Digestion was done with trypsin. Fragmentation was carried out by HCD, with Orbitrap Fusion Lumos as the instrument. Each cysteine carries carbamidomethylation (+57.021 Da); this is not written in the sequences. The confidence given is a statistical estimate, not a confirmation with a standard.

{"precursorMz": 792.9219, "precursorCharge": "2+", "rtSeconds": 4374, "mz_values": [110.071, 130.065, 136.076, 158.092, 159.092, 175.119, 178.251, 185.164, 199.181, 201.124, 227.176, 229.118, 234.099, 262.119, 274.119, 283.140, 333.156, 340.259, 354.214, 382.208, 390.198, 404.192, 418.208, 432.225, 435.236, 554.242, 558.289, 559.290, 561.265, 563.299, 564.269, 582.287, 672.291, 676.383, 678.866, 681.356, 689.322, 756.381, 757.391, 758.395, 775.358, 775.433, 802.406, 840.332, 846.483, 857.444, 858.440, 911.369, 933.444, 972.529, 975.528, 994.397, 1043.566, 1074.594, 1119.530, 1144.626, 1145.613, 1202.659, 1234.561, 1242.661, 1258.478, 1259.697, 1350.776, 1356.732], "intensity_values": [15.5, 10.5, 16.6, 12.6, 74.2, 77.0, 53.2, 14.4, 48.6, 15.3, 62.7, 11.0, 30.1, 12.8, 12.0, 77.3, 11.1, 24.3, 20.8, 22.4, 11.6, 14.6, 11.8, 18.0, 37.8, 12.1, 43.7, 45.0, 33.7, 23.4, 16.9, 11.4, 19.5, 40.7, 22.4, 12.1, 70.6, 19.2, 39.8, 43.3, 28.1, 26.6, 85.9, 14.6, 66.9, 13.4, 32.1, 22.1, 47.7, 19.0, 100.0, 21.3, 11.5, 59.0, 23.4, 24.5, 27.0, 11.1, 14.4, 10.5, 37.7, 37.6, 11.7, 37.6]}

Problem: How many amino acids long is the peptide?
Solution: Length: 14 residues.

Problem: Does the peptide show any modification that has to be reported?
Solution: No reportable modification.

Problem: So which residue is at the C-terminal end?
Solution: Arginine, i.e. R.

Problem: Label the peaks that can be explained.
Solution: y1 +R = 175.119, y3 +PY = 435.236, y4 +Q = 563.299, y5 +L = 676.383, y6 +V = 775.433, y7 +A = 846.483, y8 +E = 975.528, y9 +V = 1074.594, y10 +Q = 1202.659, y11 +G = 1259.697, y12 +P = 1356.732, y12^2 = 678.866, b2 +VE = 229.118, y1-NH3 = 158.092, y3-NH3 = 418.208, y11-NH3 = 1242.661, a2 = 201.124, internal PGQ = 283.140, internal PGQV = 382.208, internal PGQVEA = 582.287, immonium Y = 136.076

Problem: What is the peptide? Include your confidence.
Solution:
#1 VEPGQVEAVLQPYR (prob. 99%)
Looks chimeric with: MGEVHDGNATMDWMIQEQER, 3+, precursor 793.00. Ions: b5 = 554.242, y4 = 561.265, y5 = 689.322, y6 = 802.406, b8 = 840.332, b9 = 911.369, y7 = 933.444, y8 = 1119.530, y9 = 1234.561, b12 = 1258.478